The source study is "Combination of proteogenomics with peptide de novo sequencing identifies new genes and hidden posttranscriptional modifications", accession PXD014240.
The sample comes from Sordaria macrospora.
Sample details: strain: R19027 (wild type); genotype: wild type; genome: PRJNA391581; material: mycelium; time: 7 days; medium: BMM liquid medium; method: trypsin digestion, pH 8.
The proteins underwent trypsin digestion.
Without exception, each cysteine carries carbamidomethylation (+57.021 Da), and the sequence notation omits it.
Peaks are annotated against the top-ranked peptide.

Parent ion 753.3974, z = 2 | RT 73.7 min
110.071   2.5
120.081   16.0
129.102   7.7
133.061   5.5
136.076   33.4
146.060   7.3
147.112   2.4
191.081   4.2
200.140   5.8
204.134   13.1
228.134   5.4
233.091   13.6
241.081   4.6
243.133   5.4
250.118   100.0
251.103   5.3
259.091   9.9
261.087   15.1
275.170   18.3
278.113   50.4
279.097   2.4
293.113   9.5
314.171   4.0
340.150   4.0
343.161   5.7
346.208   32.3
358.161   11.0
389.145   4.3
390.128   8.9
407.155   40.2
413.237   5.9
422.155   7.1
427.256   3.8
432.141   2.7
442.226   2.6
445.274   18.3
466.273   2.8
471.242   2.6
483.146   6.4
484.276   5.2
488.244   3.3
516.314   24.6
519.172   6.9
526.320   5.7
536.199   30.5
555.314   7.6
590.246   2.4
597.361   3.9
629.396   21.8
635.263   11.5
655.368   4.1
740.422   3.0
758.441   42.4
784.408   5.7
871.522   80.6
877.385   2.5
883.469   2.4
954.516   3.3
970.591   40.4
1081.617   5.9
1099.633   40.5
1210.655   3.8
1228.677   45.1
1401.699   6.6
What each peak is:
| m/z | ion |
|---|---|
| 250.118 | a2 |
| 871.522 | y9 |
| 278.113 | b2 |
| 1228.677 | y12 |
| 758.441 | y8 |
| 1099.633 | y11 |
| 970.591 | y10 |
| 407.155 | b3 |
| 136.076 | imm(Y) |
| 346.208 | y4 |
| 536.199 | b4 |
| 516.314 | y6 |
| 629.396 | y7 |
| 275.170 | y3 |
| 445.274 | y5 |
| 261.087 | b2-NH3 |
| 204.134 | y2 |
| 635.263 | b5 |
| 358.161 | int EEV |
| 259.091 | int EE |
| 293.113 | int YE |
| 390.128 | b3-NH3 |
| 129.102 | y1-H2O |
| 422.155 | int YEE |
| 519.172 | b4-NH3 |
| 413.237 | int EIAV |
| 1081.617 | y11-H2O |
| 243.133 | int IE |
| 241.081 | int EE-H2O |
| 389.145 | b3-H2O |
| 314.171 | int EIA |
| 340.150 | int EEV-H2O |
| 427.256 | y9-H2O++ |
| 1210.655 | y12-H2O |
| 740.422 | y8-H2O |
| 471.242 | int EEVI |
| 877.385 | b7 |
| 147.112 | y1 |
Match: NYEEVIEIAVAAGK (99%)
Elemental formula: C67H108N16O23
Precursor mass error: +1.9 ppm
Bonds covered: 12 of 13
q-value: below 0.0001
Protein: Clathrin heavy chain (SMACR_05963, A0A8S8ZQY1)
Protein positions: 1144-1157
Taxon: Sordaria macrospora